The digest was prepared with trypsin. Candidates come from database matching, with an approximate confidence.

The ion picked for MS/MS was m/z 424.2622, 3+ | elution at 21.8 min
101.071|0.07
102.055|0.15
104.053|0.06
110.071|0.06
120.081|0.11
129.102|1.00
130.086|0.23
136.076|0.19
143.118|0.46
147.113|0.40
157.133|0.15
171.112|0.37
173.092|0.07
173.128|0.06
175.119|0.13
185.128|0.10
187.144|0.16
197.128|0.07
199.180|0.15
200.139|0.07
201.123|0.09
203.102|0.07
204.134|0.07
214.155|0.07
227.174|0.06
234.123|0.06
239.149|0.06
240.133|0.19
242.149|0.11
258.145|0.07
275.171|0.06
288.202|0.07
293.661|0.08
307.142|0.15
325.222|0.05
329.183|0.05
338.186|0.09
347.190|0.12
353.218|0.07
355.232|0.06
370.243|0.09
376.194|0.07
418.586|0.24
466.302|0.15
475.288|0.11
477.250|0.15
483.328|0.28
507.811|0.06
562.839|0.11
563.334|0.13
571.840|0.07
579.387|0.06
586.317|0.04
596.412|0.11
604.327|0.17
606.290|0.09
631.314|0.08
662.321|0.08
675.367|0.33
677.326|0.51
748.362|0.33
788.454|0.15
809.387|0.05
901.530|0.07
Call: KQLLLAEKAEK
Estimated confidence: confident
Competing matches: none
Calculated monoisotopic mass: 1269.7656 Da
Intensity explained: 54%
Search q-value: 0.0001
Order not shown by the fragments: A9-E10
Peak identities: 147.113 [y1] | 347.190 [y3] | 475.288 [y4] | 604.327 [y5] | 675.367 [y6] | 338.186 [y6++] | 788.454 [y7] | 901.530 [y8] | 507.811 [y9++] | 571.840 [y10++] | 370.243 [b3] | 483.328 [b4] | 596.412 [b5] | 562.839 [b10++] | 129.102 [y1-H2O] | 130.086 [y1-NH3] | 258.145 [y2-H2O] | 329.183 [y3-H2O] | 586.317 [y5-H2O] | 293.661 [y5-H2O++] | 563.334 [y10-NH3++] | 239.149 [b2-H2O] | 240.133 [b2-NH3] | 120.081 [b2-H2O++] | 353.218 [b3-NH3] | 466.302 [b4-NH3] | 579.387 [b5-NH3] | 325.222 [b6-H2O++] | 418.586 [precursor-NH3+++] | 355.232 [int(QLL)] | 101.071 [Imm-Q] | 102.055 [Imm-E]
Probably mixed in: VAAEGLC(cam)K [z=2] - 171.112 [b2] | 242.149 [b3] | 307.142 [y2] | 477.250 [y4] | 606.290 [y5] | 677.326 [y6] | 748.362 [y7]